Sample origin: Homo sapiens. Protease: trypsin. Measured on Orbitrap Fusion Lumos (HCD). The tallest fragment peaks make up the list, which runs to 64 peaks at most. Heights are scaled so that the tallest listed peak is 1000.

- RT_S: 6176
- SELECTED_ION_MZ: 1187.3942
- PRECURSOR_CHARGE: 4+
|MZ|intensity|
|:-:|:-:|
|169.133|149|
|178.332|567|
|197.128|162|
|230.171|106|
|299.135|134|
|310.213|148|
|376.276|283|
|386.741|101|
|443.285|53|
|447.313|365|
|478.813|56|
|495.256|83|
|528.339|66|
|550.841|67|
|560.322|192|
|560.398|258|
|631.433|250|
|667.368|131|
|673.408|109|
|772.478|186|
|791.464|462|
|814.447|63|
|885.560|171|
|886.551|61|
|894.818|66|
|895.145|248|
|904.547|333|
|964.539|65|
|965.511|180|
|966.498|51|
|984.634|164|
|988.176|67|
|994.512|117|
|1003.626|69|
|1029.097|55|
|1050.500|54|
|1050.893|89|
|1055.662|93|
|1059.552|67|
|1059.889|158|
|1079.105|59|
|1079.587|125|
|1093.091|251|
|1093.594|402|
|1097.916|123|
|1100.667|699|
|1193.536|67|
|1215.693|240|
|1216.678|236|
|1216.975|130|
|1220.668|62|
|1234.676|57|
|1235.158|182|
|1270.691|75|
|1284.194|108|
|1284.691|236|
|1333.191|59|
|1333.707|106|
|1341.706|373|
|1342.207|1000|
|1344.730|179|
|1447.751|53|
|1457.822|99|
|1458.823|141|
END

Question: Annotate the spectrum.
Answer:
169.133,internal PV-CO
197.128,internal PV
230.171,tag ion
299.135,internal PNS
310.213,internal PVL
376.276,y1
386.741,b5++
443.285,b6++
447.313,y2
495.256,internal PNSPV
528.339,b8++
550.841,y8++
560.322,b3
560.398,y3
631.433,y4
667.368,internal PVLLED
673.408,b4
772.478,b5
791.464,y5
885.560,b6
894.818,b22+++
904.547,y6
984.634,b7
1003.626,y7
1055.662,b8
1059.552,b27+++
1059.889,b27+++ 13C
1093.091,b18++
1093.594,b18++ 13C
1100.667,y8
1215.693,y9
1234.676,b20++
1284.194,b21++
1284.691,b21++ 13C
1333.191,b22-NH3++
1341.706,b22++
1342.207,b22++ 13C
1344.730,y10
1457.822,y11
1458.823,y11 13C

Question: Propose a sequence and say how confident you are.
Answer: SK(tmt)DIVLVAYSALGSHREEPWVDPNSPVLLEDPVLC(cam)ALAK(tmt) 95%

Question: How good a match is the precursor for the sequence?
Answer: theoretical_mz=1187.3950; error=-0.7 ppm.

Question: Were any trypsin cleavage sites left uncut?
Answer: It contains 2, located after K2 and R16.

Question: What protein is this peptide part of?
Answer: Aldo-keto reductase family 1 member C1 (AKR1C1, Q04828), residues 208 to 246; the same sequence is also encoded elsewhere (other genes: 1).

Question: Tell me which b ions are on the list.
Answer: b3, b4, b5, b6, b7, b8, b18, b20, b21, b22 and b27.